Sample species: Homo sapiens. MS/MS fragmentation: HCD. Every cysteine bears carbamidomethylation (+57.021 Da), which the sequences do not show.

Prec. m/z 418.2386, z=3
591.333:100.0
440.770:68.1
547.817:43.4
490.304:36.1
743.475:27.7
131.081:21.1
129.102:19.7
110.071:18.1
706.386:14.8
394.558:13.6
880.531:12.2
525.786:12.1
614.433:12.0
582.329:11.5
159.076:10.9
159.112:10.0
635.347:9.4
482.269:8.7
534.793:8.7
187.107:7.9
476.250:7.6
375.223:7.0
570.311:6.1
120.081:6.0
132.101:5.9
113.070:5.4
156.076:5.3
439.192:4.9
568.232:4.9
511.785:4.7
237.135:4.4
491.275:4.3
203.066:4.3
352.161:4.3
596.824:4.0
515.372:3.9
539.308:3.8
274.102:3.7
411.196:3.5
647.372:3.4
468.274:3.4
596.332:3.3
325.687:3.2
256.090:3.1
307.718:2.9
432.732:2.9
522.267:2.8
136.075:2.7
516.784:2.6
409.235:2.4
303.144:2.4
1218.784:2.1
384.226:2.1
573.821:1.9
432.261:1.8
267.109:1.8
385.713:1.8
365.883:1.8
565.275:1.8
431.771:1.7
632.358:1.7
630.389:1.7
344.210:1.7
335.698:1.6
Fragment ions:
591.333  y10++
440.770  y7++
547.817  y9++
490.304  y8++
743.475  y6
131.081  a2
110.071  imm(H)
394.558  y10+++
880.531  y7
614.433  y5
582.329  y10-H2O++
159.076  b2
132.101  y1
439.192  internal SDVH
237.135  internal VH
203.066  internal SD
352.161  internal DVH
539.308  y9-NH3++
274.102  b3
256.090  b3-H2O
307.718  y5++
432.261  y7-NH3++
267.109  internal HE
Sequences that fit:
- ASDVHEVRKVL	99%
Mods: none | Formula: C54H93N17O17 | Mass error: +0.3 ppm | Matched intensity: 67% | Cleavages seen: 7 of 10 | Residues the ladder does not order: V7-V10